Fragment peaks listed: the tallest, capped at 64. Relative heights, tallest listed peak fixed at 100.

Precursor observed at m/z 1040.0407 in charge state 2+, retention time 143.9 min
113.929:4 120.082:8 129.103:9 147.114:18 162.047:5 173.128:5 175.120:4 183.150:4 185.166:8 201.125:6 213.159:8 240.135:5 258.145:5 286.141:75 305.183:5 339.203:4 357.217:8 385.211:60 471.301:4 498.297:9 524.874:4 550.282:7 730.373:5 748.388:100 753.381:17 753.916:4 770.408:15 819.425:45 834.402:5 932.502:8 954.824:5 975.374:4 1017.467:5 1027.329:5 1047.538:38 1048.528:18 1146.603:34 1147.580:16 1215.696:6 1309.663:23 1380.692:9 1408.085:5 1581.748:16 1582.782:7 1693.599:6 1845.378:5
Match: GDIVISNAYVDLAPTSGTSAK
P(correct): 0.99
Other contenders: -
Formula: C90H147N23O33
Theoretical neutral mass: 2078.0532 Da
Explained intensity: 79%
From protein: Peroxisomal multifunctional enzyme type 2 (HSD17B4, P51659)
Observed mass: 2078.067 Da
Order not fixed by the main ion series: G1-I3, S6-N7, P14-T15, S16-T18, S19-A20
Peak identities: {"147.114": "y1", "305.183": "y3", "550.282": "y6", "748.388": "y8", "819.425": "y9", "932.502": "y10", "1047.538": "y11", "1146.603": "y12", "1309.663": "y13", "1380.692": "y14", "286.141": "b3", "385.211": "b4", "498.297": "b5", "770.408": "b8", "1147.580": "b11", "129.103": "y1-H2O", "201.125": "y2-NH3", "730.373": "y8-H2O", "753.381": "b8-NH3", "258.145": "a3", "357.217": "a4", "185.166": "internal IV-CO", "213.159": "internal IV"}

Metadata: Sample origin: Homo sapiens. Experimental condition: method: Q Exactive, LC-MS/MS. The fragmentation method was HCD.